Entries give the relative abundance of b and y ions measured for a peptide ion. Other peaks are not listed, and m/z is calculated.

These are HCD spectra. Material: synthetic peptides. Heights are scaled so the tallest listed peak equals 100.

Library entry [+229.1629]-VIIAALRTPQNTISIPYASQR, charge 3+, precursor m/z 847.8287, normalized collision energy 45
175.119|67 [y1]
303.178|10 [y2]
329.239|100 [b1]
361.185|2 [y6++]
390.210|11 [y3]
442.323|73 [b2]
461.247|12 [y4]
483.837|8 [b7++]
534.361|4 [b8++]
555.407|53 [b3]
624.310|11 [y5]
626.444|67 [b4]
646.916|10 [b10++]
697.481|61 [b5]
703.938|16 [b11++]
721.363|65 [y6]
754.462|19 [b12++]
810.565|20 [b6]
811.004|9 [b13++]
834.447|12 [y7]
854.520|17 [b14++]
921.479|29 [y8]
994.040|2 [y18++]
1034.563|16 [y9]
1107.124|4 [y20++]
1135.611|19 [y10]
1249.654|14 [y11]
1292.825|2 [b10]
1377.712|4 [y12]
1474.765|22 [y13]
1575.812|4 [y14]

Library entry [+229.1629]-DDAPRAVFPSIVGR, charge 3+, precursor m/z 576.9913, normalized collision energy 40
175.119|37 [y1]
232.140|10 [y2]
314.692|13 [y6++]
331.209|8 [y3]
345.197|22 [b1]
392.711|25 [b5++]
428.230|3 [b6++]
444.293|5 [y4]
460.224|83 [b2]
477.764|10 [b7++]
531.261|40 [b3]
531.325|12 [y5]
551.298|25 [b8++]
599.856|13 [y11++]
628.378|65 [y6]
635.375|100 [y12++]
643.341|52 [b10++]
692.888|25 [y13++]
699.883|15 [b11++]
749.417|3 [b12++]
775.446|28 [y7]
777.927|7 [b13++]
874.515|12 [y8]
945.552|20 [y9]
1285.674|3 [b10]

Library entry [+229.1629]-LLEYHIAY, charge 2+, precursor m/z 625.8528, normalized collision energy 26
182.081|1 [y1]
253.118|2 [y2]
366.202|2 [y3]
443.255|100 [b5++]
499.797|37 [b6++]
503.261|1 [y4]
535.316|36 [b7++]
585.381|9 [b3]
666.325|2 [y5]
748.444|30 [b4]
885.503|15 [b5]

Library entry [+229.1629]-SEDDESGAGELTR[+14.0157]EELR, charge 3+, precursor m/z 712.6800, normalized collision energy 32
175.119|86 [y1]
288.203|51 [y2]
317.202|9 [b1]
417.246|14 [y3]
446.245|16 [b2]
465.772|39 [y7++]
546.288|12 [y4]
561.272|42 [b3]
594.323|10 [y10++]
666.349|59 [y12++]
676.299|74 [b4]
730.871|100 [y13++]
788.384|51 [y14++]
795.876|51 [b13++]
805.341|25 [b5]
845.898|15 [y15++]
910.419|9 [y16++]
924.918|76 [b15++]
949.395|19 [b7]
981.461|38 [b16++]
1020.432|12 [b8]
1206.496|13 [b10]